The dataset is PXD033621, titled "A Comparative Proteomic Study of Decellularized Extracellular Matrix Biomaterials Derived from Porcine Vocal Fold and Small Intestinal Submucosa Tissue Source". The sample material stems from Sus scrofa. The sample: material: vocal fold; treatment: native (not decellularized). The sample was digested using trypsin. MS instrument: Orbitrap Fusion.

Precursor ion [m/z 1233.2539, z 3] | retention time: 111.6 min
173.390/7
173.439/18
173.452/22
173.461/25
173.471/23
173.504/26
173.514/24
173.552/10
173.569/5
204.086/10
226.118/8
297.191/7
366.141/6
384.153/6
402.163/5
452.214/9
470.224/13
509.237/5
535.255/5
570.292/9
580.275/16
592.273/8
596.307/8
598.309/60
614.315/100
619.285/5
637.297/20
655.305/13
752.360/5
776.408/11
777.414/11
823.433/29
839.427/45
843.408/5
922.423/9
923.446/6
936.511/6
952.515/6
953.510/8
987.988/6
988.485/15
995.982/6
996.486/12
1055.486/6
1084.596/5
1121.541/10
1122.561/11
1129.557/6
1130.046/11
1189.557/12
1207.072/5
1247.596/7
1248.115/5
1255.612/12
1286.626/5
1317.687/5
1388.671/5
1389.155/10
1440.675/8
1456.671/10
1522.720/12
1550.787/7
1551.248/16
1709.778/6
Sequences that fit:
* TGDAGPVGPP(ox)GP(ox)PGPP(ox)GPPGPPSGGFDFSFLPQP(ox)PQEK	0.20
* TGDAGPVGPP(ox)GP(ox)PGPP(ox)GPPGPPSGGFDFSFLPQPP(ox)QEK	0.20
Measured neutral mass: 3696.740 Da
Fragment assignments (first sequence):
int. AGP	226.118
b5-H2O	384.153
b5	402.163
int. PP(ox)GP(ox)PG	535.255
b7-H2O	580.275
y5-H2O	596.307
y5	614.315
b8-H2O	637.297
b8	655.305
b9	752.360
y7	839.427
b11	922.423
y8	952.515
y18++	995.982
y18++ iso1	996.486
y21++	1121.541
b14	1189.557
y27++	1388.671
b17	1456.671